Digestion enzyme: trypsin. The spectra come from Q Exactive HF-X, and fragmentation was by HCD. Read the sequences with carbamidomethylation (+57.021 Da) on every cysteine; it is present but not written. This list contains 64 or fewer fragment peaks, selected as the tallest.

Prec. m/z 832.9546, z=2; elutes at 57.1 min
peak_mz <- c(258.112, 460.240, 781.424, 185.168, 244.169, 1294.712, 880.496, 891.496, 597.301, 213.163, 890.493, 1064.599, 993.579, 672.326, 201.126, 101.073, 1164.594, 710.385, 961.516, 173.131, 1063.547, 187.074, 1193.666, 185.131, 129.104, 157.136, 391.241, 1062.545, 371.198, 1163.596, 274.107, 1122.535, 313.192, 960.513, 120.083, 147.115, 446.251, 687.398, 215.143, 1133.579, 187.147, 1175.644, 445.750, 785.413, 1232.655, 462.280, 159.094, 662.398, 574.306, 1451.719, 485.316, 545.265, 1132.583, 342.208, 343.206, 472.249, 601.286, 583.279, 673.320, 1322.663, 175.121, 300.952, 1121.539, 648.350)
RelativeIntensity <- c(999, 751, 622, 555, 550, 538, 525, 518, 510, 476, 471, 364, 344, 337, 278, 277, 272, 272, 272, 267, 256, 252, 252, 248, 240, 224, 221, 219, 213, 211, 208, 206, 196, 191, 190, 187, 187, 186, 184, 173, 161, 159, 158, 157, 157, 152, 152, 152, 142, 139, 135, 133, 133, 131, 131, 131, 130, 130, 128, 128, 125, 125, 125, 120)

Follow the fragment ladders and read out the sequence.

A neutral mass of 1663.895 Da follows from the precursor at m/z 832.9546 with charge 2+.

y ions read from the C-terminal end; the starting point is water plus a proton (19.018):
y1 175.121: +156.103 = R
y? 460.240: +285.119 = a gap that this step does not resolve
y? 597.301: +137.061 = H
y? 710.385: +113.084 = L/I
y? 781.424: +71.039 = A
y? 880.496: +99.072 = V
y? 993.579: +113.083 = L/I
y? 1193.666: +200.087 = a gap that could be A + E
y? 1294.712: +101.046 = T
How far from the last y ion to MH+? 370.19 = a gap that this step does not resolve

b series, N-terminal end first, starting from the mass of a proton (1.007):
b? 187.074: +186.067 = a gap that could be W, or A + D, or E + G
b? 258.112: +71.038 = A
b? 371.198: +113.086 = L/I
b? 472.249: +101.051 = T
b? 601.286: +129.037 = E
b? 672.326: +71.040 = A
b? 785.413: +113.087 = L/I

Partial sequence: (186.067 Da)ALTEALVALH(285.119 Da)R. Mass does not tell L from I, so L stands for either.

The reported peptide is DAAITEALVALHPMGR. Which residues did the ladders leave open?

DA accounts for the 186.067 gap (calc. 186.064).
PMG accounts for the 285.119 gap (calc. 285.115).
Peptide mass: 1663.872 Da (calculated).

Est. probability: 99%
Matched peaks:
ion	m/z
y1	175.121
y4	460.240
y5	597.301
y6	710.385
y7	781.424
y8	880.496
y9	993.579
y11	1193.666
y12	1294.712
b2	187.074
b3	258.112
b4	371.198
b5	472.249
b6	601.286
b7	672.326
b8	785.413
y11-H2O	1175.644
b6-H2O	583.279
int(AI-CO)	157.136
int(AI)	185.131
int(LV-CO)	185.168
int(IT-CO)	187.147
int(LV)	213.163
int(IT)	215.143